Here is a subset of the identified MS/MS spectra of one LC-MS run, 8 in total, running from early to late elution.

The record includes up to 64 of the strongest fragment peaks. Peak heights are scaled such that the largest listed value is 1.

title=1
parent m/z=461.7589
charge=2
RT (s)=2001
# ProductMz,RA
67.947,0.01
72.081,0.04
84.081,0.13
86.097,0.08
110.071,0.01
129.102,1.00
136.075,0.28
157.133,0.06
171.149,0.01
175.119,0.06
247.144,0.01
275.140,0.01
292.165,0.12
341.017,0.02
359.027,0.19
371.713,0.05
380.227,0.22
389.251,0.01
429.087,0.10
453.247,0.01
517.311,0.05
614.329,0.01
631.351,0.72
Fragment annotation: y(5) at 631.351 | imm. Y at 136.075 | y(6)++ at 380.227 | imm. K-NH3 at 84.081 | b(2) at 292.165 | imm. L/I at 86.097 | y(1) at 175.119 | y(6)-NH3++ at 371.713 | y(4) at 517.311 | precursor-NH3++ at 453.247 | y(3) at 389.251 | b(2)-NH3 at 275.140 | y(5)-NH3 at 614.329
Interpretation: YKNQLTR, 0.99
Theoretical neutral mass: 921.5032 Da
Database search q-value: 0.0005
Protein match: Tail-specific protease prc (prc, Q88M55)
Precursor neutral mass: 921.503 Da

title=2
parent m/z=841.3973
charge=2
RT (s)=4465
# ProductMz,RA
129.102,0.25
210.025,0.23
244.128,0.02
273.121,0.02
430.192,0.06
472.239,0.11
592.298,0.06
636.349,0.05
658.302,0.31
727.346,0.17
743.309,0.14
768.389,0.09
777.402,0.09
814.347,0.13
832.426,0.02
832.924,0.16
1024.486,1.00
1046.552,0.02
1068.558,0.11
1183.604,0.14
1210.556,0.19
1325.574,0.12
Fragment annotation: y(9) at 1024.486 | b(6) at 658.302 | y(11) at 1210.556 | y(13)++ at 727.346 | y(6) at 743.309 | y(7) at 814.347 | y(12) at 1325.574 | b(4) at 472.239 | KDGE internal at 430.192 | DK internal at 244.128
Interpretation: LDKDGEPLATGYSC[+57.0215]R, 0.90
Theoretical neutral mass: 1680.7777 Da
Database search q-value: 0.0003
Protein match: D-2-hydroxyglutarate dehydrogenase (ydiJ, Q88EH0)
Precursor neutral mass: 1680.780 Da

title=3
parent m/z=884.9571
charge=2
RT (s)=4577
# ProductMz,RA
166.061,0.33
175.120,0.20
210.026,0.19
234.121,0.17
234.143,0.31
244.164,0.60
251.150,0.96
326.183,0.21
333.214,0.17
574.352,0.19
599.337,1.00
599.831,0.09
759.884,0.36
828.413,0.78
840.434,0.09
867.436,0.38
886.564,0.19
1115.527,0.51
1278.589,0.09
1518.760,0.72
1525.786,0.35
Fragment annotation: b(2) at 251.150 | y(15)++ at 828.413 | y(14) at 1518.760 | y(14)++ at 759.884 | y(2) at 234.143 | y(5) at 574.352 | y(3) at 333.214
Interpretation: IHGEDAEKISDIQVSK, 0.90
Theoretical neutral mass: 1767.9003 Da
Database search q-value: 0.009
Protein match: Uncharacterized protein (PP_5633, A0A140FWI6)
Precursor neutral mass: 1767.900 Da

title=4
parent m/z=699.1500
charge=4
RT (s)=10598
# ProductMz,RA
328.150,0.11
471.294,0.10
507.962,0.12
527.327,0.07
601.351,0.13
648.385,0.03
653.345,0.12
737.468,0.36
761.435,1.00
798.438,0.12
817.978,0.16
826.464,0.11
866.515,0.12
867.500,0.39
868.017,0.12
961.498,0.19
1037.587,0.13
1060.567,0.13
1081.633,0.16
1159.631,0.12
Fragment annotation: y(14)++ at 761.435 | y(16)++ at 867.500 | y(7) at 737.468 | b(9) at 961.498 | y(10) at 1081.633 | y(15)++ at 817.978 | b(10) at 1060.567 | y(14)+++ at 507.962 | b(11) at 1159.631 | b(8) at 798.438 | y(8) at 866.515 | PTE internal at 328.150 | b(5) at 471.294 | y(5) at 527.327 | y(12)++ at 648.385
Interpretation: SKLAAPTEYVVLPETISKEPLGPVVR, 0.90
Theoretical neutral mass: 2792.5688 Da
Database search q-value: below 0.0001
Protein match: Amino-acid ABC transporter-binding protein YhdW (yhdW, Q88NB5)
Precursor neutral mass: 2792.571 Da

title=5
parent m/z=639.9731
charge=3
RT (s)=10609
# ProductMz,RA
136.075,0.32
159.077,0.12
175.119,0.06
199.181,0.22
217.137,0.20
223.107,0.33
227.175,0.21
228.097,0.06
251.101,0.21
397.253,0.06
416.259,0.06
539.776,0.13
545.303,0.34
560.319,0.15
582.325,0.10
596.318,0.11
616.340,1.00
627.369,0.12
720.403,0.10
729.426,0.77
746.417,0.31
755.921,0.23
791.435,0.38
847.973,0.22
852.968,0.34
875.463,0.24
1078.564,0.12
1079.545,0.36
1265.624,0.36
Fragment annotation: y(11) at 1265.624 | y(9) at 1079.545 | imm. Y at 136.075 | y(6) at 746.417 | y(7) at 875.463 | y(4) at 560.319 | b(2) at 159.077 | b(3)-H2O at 228.097 | y(3) at 397.253
Interpretation: ASSYMLGEGFESVYHLK, 0.90
Theoretical neutral mass: 1916.8978 Da
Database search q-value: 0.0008
Protein match: tRNA uridine(34) hydroxylase (trhO, Q88M17)
Precursor neutral mass: 1916.897 Da
Likely co-fragmented peptide: SKLDRYDLSILAELQR [z=3] - y(1) at 175.119 | y(3) at 416.259 | y(4) at 545.303 | y(5) at 616.340 | y(6) at 729.426

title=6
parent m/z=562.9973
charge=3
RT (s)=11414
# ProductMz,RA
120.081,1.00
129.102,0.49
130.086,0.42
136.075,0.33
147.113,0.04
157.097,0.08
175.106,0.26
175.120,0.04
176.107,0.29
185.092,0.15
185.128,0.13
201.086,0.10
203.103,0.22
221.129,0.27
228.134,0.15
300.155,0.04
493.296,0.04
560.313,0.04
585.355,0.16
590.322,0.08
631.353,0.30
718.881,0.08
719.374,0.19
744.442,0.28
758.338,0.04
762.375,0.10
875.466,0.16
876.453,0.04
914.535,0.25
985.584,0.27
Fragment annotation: y(6) at 631.353 | y(7) at 744.442 | y(10) at 985.584 | a(2) at 175.106 | y(9) at 914.535 | b(2) at 203.103 | y(12)++ at 585.355 | b(2)-H2O at 185.092 | y(5) at 560.313 | y(10)++ at 493.296 | y(1) at 175.120
Interpretation: TTTTIALAGLLAEAGKR, 0.99
Theoretical neutral mass: 1685.9676 Da
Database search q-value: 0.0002
Protein match: ParA family protein (PP_4334, Q88EW8)
Precursor neutral mass: 1685.970 Da

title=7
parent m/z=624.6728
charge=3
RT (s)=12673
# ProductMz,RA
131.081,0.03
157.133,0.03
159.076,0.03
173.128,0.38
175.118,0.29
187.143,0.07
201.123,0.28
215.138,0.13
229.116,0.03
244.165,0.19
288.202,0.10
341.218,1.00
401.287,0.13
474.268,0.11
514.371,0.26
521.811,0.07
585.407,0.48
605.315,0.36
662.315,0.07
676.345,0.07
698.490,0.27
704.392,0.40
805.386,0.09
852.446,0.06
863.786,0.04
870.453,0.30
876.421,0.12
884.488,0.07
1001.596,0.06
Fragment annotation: y(5) at 585.407 | y(1) at 175.118 | y(6) at 698.490 | y(4) at 514.371 | a(3) at 244.165 | y(3) at 401.287 | b(2) at 215.138 | y(2) at 288.202 | a(2) at 187.143 | y(9) at 1001.596
Interpretation: ITGLDGQGESSELALLLR, 0.90
Theoretical neutral mass: 1871.0000 Da
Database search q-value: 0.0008
Protein match: Protein translocase subunit SecD (secD, A0A7Y7Z8R3)
Precursor neutral mass: 1870.997 Da

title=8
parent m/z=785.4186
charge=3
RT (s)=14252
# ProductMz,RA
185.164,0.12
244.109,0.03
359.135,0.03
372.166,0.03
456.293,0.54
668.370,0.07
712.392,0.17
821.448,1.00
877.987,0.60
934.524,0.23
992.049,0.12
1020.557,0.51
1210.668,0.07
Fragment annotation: y(15)++ at 821.448 | y(16)++ at 877.987 | y(4) at 456.293 | y(19)++ at 1020.557 | y(17)++ at 934.524 | y(13)++ at 712.392 | y(18)++ at 992.049 | y(6) at 668.370 | y(11) at 1210.668 | GW internal at 244.109 | WGD internal at 359.135 | b(4) at 372.166
Interpretation: AGWGDLIAFGRPFIANPDLPAR, 0.90
Theoretical neutral mass: 2353.2331 Da
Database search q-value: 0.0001
Protein match: NADH-dependent flavin oxidoreductase, Oye family (PP_2486, Q88K07)
Precursor neutral mass: 2353.234 Da

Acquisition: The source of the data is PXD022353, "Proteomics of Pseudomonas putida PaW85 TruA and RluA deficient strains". organism=Pseudomonas putida KT2440. The study asks how loss of the tRNA pseudouridine synthases TruA or RluA changes the proteome of Pseudomonas putida, in relation to an elevated mutation frequency. Wild-type, truA deletion and rluA deletion strains were grown in three independent cultures each to mid-log phase and compared by label-free whole-cell proteomics. Conditions of this sample: strain: PaW85 (KT2440 isogenic); material: whole cells; genotype: rluA deletion; medium: M9 glucose + casamino acids; time: mid-log phase. Enzyme used for proteolysis: trypsin. Spectra were acquired on LTQ Orbitrap XL.